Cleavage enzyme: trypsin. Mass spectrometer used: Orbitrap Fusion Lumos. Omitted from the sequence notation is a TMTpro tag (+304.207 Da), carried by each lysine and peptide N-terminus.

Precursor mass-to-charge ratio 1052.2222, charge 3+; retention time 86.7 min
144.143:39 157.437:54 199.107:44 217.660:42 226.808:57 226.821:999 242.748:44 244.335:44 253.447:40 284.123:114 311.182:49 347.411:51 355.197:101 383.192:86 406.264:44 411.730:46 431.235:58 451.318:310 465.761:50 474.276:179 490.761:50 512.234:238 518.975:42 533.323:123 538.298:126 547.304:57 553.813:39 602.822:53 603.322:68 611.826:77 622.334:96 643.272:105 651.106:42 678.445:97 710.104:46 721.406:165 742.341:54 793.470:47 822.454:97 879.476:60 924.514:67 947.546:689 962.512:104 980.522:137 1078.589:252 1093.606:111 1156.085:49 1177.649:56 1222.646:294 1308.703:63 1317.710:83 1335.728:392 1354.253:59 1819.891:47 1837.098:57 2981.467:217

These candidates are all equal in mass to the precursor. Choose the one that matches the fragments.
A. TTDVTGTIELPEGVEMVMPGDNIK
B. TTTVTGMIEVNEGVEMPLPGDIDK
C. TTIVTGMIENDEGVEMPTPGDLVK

TTDVTGTIELPEGVEMVMPGDNIK, choice A. Matched b and y ions per candidate: 17 for A, 2 for B and 2 for C.

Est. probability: 99%
Fragment assignments:
mz,ion
284.123,int. PEG
383.192,int. PEGV
406.264,b1
451.318,y1
465.761,y6-NH3 2+
474.276,y6 2+
512.234,int. PEGVE
622.334,b3
643.272,int. PEGVEM
678.445,y3
721.406,b4
793.470,y4
822.454,b5
879.476,b6
947.546,y6
962.512,b7-H2O
980.522,b7
1078.589,y7
1093.606,b8
1177.649,y8
1222.646,b9
1308.703,y9
1317.710,b10-H2O
1335.728,b10